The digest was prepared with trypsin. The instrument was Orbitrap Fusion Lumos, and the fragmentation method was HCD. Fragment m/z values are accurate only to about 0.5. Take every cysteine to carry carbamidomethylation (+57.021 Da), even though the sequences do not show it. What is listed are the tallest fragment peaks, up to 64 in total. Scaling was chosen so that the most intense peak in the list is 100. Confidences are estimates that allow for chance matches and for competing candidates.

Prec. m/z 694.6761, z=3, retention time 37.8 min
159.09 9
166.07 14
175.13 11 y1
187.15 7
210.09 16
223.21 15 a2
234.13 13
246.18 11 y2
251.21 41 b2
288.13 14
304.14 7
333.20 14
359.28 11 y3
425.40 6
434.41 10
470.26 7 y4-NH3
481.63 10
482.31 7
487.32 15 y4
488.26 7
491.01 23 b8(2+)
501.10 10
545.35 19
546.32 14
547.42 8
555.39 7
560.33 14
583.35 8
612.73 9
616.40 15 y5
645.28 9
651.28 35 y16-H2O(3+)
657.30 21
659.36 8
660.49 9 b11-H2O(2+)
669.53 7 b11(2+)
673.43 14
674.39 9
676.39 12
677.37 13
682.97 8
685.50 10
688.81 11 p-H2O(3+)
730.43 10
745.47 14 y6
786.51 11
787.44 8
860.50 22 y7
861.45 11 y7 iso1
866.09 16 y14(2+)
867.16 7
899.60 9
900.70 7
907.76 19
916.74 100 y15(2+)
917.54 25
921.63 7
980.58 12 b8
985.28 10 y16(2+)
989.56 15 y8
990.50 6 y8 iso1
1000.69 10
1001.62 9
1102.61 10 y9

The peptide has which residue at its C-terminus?
It is arginine (R).

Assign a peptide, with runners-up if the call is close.
LHTLRDEDLEDEEQLAR
Confidence: confident

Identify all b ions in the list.
b2, b8 and b11.